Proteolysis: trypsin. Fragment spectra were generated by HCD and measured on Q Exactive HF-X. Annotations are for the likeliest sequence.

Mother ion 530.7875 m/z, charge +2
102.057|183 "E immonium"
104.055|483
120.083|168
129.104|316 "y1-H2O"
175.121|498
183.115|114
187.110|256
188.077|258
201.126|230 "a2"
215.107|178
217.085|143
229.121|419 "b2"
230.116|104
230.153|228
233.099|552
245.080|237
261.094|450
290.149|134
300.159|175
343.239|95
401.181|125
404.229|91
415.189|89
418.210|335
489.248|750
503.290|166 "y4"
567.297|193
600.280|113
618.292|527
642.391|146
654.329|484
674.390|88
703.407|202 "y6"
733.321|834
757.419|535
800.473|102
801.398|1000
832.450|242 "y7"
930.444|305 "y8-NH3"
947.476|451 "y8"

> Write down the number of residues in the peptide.
Number of residues: 9.

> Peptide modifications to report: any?
No, nothing to report.

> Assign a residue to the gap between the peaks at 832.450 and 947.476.
The separation is 115.026, consistent with aspartate (D) at residue mass 115.027.

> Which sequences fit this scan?
IDESIDQIK
How sure: 0.99
Probable second peptide in the scan: MEFSYQTR [z=2] - y1 at 175.121, b2 at 261.094, y3 at 404.229, y4 at 567.297, y5 at 654.329, y6 at 801.398